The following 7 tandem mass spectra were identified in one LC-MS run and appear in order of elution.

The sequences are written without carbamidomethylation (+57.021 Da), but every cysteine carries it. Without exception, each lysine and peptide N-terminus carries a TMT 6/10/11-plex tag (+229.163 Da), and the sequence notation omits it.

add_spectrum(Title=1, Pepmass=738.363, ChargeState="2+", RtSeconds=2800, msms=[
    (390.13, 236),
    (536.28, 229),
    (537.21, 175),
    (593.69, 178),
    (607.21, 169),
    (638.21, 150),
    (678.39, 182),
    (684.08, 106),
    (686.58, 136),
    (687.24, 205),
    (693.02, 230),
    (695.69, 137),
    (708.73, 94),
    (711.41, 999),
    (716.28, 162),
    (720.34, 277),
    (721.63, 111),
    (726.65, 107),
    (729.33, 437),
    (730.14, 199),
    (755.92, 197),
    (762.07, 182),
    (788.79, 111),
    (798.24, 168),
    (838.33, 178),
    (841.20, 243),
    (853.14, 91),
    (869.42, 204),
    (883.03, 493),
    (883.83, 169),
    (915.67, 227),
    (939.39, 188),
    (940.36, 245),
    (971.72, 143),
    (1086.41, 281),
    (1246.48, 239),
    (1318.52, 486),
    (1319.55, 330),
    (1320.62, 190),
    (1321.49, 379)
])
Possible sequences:
#1 CFTCAACK: almost certain, 99%
Theoretical neutral mass: 1474.7137 Da
Bond coverage: 6 of 7
Taxon: Homo sapiens
Order not shown by the fragments: C7-K8
Annotated peaks: b1+ at 390.13, y2+ at 536.28, b2+ at 537.21, y3+ at 607.21, b3+ at 638.21, y4+ at 678.39, p-H2O++ at 729.33, b4+ at 798.24, y5+ at 838.33, b5+ at 869.42, y6+ at 939.39, b6+ at 940.36, y7+ at 1086.41

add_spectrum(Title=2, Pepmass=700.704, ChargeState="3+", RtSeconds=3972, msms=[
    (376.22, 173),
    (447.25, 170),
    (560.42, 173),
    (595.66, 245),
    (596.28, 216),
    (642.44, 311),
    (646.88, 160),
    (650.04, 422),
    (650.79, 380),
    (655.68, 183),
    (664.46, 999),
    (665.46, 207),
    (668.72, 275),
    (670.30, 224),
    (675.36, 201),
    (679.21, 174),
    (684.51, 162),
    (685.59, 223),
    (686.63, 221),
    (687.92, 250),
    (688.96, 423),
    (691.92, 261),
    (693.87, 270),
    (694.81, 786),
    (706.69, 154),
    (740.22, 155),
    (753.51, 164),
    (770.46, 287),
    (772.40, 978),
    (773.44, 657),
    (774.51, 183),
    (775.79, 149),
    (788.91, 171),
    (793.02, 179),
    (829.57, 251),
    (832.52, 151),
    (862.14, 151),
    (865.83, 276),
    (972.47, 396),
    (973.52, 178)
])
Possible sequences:
#1 FASHCLMNHPDLAK isolated at M+1: almost certain, 99%
Theoretical neutral mass: 2098.0858 Da
Bond coverage: 8 of 13
Order not shown by the fragments: A2-C5, L6-N8
Annotated peaks: y1+ at 376.22, y2+ at 447.25, y3+ at 560.42, b8++ at 595.66, b9++ at 664.46, y4+ at 675.36, p-H2O+++ at 694.81, b11++ at 770.46, y5+ at 772.40, b5+ at 832.52, y13++ at 862.14

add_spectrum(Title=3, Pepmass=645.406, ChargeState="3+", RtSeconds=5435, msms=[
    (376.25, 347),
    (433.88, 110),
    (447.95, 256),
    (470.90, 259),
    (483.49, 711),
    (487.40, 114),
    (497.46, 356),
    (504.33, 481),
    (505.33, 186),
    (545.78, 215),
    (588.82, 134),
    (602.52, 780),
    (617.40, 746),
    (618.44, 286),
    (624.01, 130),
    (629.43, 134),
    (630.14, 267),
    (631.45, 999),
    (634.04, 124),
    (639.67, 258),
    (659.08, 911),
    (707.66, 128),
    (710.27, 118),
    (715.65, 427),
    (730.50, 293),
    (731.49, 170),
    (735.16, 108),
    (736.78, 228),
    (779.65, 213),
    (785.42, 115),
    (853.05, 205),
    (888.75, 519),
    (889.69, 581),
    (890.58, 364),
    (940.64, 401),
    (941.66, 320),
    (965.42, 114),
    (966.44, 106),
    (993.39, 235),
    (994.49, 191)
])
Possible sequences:
#1 ERPPGQVPLIIQK isolated at M+1: almost certain, 99%
Theoretical neutral mass: 1932.1926 Da
Bond coverage: 8 of 12
Taxon: Homo sapiens
Order not shown by the fragments: E1-R2, P3-Q6
Annotated peaks: y1+ at 376.25, b6++ at 447.95, y6++ at 470.90, b7++ at 497.46, y2+ at 504.33, y2+ iso1 at 505.33, b8++ at 545.78, b9++ at 602.52, y3+ at 617.40, y3+ iso1 at 618.44, b10++ at 659.08, y11++ at 710.27, b11++ at 715.65, y4+ at 730.50, y4+ iso1 at 731.49, b12++ at 779.65, y6+ at 940.64

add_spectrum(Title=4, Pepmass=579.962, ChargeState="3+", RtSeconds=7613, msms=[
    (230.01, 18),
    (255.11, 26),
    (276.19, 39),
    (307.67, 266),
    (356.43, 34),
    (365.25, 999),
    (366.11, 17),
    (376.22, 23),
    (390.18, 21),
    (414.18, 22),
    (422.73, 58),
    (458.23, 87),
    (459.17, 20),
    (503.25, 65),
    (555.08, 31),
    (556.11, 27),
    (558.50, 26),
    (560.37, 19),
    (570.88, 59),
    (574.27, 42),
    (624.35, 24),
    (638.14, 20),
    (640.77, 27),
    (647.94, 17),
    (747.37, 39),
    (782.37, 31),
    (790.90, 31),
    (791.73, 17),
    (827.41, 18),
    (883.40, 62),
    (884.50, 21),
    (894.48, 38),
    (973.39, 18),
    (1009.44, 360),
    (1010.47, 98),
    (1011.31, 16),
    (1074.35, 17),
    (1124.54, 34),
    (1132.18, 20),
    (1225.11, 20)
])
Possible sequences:
#1 CLPFFN(+0.98)DRPWR: almost certain, 99%
Theoretical neutral mass: 1736.8660 Da
Bond coverage: 8 of 10
Taxon: Homo sapiens
Order not shown by the fragments: P3-F4, P9-W10
Annotated peaks: y4++ at 307.67, y5++ at 365.25, b1+ at 390.18, y6++ at 422.73, y3+ at 458.23, y3+ iso1 at 459.17, b2+ at 503.25, p-H2O+++ at 574.27, b8++ at 640.77, b4+ at 747.37, b10++ at 782.37, b5+ at 894.48, b6+ at 1009.44, b6+ iso1 at 1010.47, b7+ at 1124.54

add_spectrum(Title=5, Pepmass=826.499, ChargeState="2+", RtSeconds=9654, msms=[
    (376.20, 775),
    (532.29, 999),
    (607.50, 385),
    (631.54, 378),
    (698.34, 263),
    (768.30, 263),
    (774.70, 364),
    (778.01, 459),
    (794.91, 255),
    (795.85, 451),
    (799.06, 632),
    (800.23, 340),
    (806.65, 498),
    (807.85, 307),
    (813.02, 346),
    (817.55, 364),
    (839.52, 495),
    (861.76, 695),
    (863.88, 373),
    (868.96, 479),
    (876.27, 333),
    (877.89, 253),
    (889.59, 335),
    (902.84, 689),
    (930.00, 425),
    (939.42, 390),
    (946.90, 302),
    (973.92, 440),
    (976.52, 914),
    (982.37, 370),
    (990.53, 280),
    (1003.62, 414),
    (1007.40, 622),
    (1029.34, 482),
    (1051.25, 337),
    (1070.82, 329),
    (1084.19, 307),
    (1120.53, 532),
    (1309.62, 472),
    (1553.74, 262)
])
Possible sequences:
#1 IFGESIMIGVK: almost certain, 99%
Theoretical neutral mass: 1650.9784 Da
Bond coverage: 6 of 10
Taxon: Homo sapiens
Order not shown by the fragments: F2-E4, I6-M7, G9-V10
Annotated peaks: y1+ at 376.20, y3+ at 532.29, p-H2O++ at 817.55, y6+ at 889.59, y7+ at 976.52, b7-NH3+ at 990.53, b7+ at 1007.40, b8+ at 1120.53, y10+ at 1309.62

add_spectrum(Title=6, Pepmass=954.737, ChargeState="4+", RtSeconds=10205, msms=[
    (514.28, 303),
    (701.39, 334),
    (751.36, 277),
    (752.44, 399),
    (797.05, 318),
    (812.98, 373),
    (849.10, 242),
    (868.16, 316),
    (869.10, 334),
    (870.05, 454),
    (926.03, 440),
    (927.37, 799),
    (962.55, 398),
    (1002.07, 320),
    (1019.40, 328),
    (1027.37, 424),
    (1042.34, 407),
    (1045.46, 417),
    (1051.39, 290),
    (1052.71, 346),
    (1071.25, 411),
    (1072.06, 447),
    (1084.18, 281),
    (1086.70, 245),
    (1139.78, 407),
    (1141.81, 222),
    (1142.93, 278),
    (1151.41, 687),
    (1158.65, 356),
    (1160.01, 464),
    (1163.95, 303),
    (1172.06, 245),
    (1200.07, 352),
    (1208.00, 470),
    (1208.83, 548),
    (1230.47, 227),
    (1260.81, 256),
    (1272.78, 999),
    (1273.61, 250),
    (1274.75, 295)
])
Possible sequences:
#1 LQYYFTLLENCGCADLGNCAIKPETHIR isolated at M+1: highly likely, 90%
Theoretical neutral mass: 3813.9047 Da
Bond coverage: 9 of 27
Taxon: Homo sapiens
Order not shown by the fragments: L1-T6, A14-K22, P23-R28
Annotated peaks: y6+ at 752.44, y20+++ at 849.10, y14++ or b5-NH3+ at 927.37, y15++ at 962.55, y16++ at 1042.34, b6+ at 1045.46, y17++ at 1071.25, y18++ at 1151.41, b7+ at 1158.65, y19++ at 1208.00, y20++ at 1272.78

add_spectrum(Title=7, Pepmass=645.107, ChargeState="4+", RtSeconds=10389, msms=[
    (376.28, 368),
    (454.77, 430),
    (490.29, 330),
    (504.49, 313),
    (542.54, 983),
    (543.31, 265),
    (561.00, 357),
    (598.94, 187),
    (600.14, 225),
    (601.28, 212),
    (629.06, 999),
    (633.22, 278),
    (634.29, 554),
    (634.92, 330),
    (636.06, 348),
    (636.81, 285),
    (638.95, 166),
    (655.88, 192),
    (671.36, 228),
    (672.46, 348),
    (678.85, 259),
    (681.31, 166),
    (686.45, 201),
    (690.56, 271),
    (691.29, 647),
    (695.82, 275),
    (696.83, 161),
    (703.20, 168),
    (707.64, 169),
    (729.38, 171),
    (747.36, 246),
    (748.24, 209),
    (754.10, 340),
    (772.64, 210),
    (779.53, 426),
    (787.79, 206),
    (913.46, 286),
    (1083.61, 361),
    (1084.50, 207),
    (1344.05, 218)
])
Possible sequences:
#1 LEAVHEVLM(+15.99)LLPPAHYETLR isolated at M+1: highly likely, 90%
Theoretical neutral mass: 2575.4035 Da
Bond coverage: 9 of 19
Taxon: Homo sapiens
Order not shown by the fragments: L1-A3, V4-H5, P12-H15, Y16-R20
Annotated peaks: b6++ at 454.77, b7++ at 504.49, y9++ at 542.54, b8++ at 561.00, y10++ at 598.94, y15+++ at 600.14, b9++ at 634.29, y17+++ at 678.85, y5+ at 681.31, b10++ at 691.29, y12++ at 729.38, b11++ at 747.36, b5+ at 779.53, y9+ at 1083.61, y9+ iso1 at 1084.50

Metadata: The sample originates from Homo sapiens. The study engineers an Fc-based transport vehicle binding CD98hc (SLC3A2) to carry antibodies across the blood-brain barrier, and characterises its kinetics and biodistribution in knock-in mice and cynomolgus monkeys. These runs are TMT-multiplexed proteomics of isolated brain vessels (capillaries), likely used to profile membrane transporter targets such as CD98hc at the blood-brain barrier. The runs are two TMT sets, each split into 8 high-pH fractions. Brain capillaries lysed in DDM buffer, sonicated, reduced/alkylated, TCA-precipitated, LysC/trypsin digested, TMT 10-plex labelled, pooled, high-pH reversed-phase fractionated into 8 fractions; LC-MS2/MS3 on Orbitrap Fusion. Digestion: trypsin. Acquired on Orbitrap Fusion with CID. Low-resolution MS/MS; allow 0.5 m/z on fragment masses.